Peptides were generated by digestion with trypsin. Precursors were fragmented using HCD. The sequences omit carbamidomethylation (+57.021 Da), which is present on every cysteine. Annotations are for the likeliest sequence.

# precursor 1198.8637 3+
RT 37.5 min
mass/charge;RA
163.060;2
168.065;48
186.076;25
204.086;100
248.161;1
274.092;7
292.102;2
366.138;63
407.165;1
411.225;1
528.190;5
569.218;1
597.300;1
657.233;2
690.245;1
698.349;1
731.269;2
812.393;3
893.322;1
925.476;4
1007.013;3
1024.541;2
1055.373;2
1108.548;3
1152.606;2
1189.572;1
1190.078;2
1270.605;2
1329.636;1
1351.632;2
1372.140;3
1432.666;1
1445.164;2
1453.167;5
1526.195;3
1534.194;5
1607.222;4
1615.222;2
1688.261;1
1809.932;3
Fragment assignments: 248.161 y2 | 411.225 y3 | 597.300 y4 | 698.349 y5 | 812.393 y6 | 925.476 y7 | 1024.541 y8 | 1152.606 y9 | 168.065 oxonium HexNAc-2H2O | 186.076 oxonium HexNAc-H2O | 204.086 oxonium HexNAc | 366.138 oxonium HexHexNAc | 528.190 oxonium Hex2HexNAc | 1007.013 Y1^2 | 1108.548 Y2^2 | 1189.572 Y3^2 | 1270.605 Y4^2 | 1351.632 Y5^2 | 1809.932 Y0 | 1190.078 Y3^2 iso1
Peptide call: LNDTTLQVLNTWYTK with an N-glycan of about 1785 Da, composition not settled, 90%
Precursor neutral mass: 3593.569 Da